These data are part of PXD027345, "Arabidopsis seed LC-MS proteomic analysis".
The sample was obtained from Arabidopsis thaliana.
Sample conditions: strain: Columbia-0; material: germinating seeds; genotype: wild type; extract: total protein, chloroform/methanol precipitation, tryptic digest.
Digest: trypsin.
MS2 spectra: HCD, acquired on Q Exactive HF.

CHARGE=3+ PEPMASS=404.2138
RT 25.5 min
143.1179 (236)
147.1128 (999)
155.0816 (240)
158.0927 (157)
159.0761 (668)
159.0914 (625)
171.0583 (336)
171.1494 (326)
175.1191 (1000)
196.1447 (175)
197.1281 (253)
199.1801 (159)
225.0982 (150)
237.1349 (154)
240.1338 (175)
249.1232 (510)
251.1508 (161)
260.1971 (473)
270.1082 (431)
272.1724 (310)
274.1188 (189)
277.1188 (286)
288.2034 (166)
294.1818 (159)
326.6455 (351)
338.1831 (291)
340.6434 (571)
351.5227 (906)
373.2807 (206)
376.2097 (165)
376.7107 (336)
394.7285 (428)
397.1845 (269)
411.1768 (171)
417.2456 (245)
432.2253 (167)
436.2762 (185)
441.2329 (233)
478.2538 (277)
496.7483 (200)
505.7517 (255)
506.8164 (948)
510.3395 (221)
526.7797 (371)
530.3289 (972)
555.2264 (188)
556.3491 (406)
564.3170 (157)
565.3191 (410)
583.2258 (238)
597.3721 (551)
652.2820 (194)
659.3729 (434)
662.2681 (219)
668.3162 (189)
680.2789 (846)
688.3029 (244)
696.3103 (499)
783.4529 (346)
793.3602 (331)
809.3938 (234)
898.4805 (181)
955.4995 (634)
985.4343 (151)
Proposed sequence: GTPGDWSHIIK (99%)
Mods: none
Precursor mass error: +4.4 ppm
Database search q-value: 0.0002
Labelled peaks:
147.11  y1
159.08  b2
159.09  imm(W)
260.20  y2
270.11  int. PGD
338.18  int. SHI
351.52  y9(3+)
373.28  y3
411.18  int. WSH
441.23  y7-NH3(2+)
478.25  y8(2+)
510.34  y4
526.78  y9(2+)
597.37  y5
680.28  int. PGDWSH
783.45  y6
898.48  y7
955.50  y8